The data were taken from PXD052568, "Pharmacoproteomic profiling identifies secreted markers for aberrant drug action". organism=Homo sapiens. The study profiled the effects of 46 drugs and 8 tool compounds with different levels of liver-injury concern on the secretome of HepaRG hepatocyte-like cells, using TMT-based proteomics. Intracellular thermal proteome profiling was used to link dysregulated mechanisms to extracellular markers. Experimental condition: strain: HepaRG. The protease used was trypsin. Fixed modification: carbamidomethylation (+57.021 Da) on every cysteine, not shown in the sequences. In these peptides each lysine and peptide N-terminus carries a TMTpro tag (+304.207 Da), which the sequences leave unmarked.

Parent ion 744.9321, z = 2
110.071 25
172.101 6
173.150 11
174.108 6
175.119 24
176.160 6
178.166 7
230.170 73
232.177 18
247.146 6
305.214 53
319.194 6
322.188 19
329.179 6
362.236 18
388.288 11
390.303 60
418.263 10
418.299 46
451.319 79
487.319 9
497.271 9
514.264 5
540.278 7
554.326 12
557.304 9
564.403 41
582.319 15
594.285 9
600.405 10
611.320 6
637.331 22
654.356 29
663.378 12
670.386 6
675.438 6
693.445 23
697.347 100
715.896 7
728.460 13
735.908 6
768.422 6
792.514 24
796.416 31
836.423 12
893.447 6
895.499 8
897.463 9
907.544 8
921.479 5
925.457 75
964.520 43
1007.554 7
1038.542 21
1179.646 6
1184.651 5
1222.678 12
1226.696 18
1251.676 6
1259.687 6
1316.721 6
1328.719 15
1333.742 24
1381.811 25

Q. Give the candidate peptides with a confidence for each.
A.
* GGYDVEIK (confidence 99%)

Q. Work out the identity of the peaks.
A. 697.35 [b4], 451.32 [y1], 925.46 [b6], 305.21 [whole tag], 564.40 [y2], 796.42 [b5], 792.51 [y4], 693.45 [y3], 1038.54 [b7], 362.24 [b1], 582.32 [b3], 554.33 [a3], 897.46 [a6], 907.54 [y5], 768.42 [a5], 675.44 [y3-H2O]